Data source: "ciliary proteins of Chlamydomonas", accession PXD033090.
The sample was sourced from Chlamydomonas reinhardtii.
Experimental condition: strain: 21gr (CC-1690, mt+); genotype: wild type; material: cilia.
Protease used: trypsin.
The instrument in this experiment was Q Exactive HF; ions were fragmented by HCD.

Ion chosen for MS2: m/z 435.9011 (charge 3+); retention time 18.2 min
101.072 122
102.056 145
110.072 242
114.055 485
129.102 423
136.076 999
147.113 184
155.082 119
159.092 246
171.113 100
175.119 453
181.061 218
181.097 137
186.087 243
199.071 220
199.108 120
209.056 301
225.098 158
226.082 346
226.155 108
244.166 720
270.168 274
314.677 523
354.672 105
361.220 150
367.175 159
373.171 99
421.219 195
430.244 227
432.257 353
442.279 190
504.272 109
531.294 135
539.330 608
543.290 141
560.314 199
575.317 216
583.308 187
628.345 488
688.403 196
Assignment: KDEPIYQASVR
Probability correct: 99%
Molecular formula: C57H92N16O19
Precursor mass error: +6.9 ppm
Bond coverage: 6 of 10
Precursor neutral mass: 1304.681 Da
Matched peaks: 136.076 -> imm Y | 114.055 -> b2-17^2+ | 175.119 -> y1 | 432.257 -> y4 | 560.314 -> y5 | 583.308 -> b5 | 361.220 -> y3 | 102.056 -> imm E | 543.290 -> y5-17 | 101.072 -> imm Q | 373.171 -> b3